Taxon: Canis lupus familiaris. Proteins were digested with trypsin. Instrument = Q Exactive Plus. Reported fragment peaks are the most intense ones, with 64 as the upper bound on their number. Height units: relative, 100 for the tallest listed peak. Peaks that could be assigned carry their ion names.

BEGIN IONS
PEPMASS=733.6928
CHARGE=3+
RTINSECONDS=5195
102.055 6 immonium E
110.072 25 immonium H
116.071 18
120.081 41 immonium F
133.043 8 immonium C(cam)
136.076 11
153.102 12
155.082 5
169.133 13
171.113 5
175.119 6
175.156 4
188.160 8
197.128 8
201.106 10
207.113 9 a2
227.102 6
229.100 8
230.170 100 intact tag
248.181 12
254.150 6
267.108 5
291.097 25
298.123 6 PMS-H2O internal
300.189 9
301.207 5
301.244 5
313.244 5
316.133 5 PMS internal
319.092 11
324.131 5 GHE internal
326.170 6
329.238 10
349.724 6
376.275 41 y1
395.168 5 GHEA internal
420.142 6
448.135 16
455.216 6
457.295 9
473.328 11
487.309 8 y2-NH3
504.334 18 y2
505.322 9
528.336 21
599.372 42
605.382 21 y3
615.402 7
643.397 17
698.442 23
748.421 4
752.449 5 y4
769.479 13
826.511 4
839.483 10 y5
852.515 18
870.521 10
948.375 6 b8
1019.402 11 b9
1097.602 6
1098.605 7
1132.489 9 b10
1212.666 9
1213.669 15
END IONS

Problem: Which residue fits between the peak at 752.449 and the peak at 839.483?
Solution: The interval measures 87.034 and matches serine (S), residue mass 87.032.

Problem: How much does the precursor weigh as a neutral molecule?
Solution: 2198.057 Da, the result of (m/z minus 1.00728) times 3.

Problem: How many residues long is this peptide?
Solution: Number of residues: 17.

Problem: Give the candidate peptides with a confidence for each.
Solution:
  FSC(+57.02)MVGHEALPMSFTQK(+229.16) (0.99)

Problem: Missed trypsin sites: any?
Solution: None present.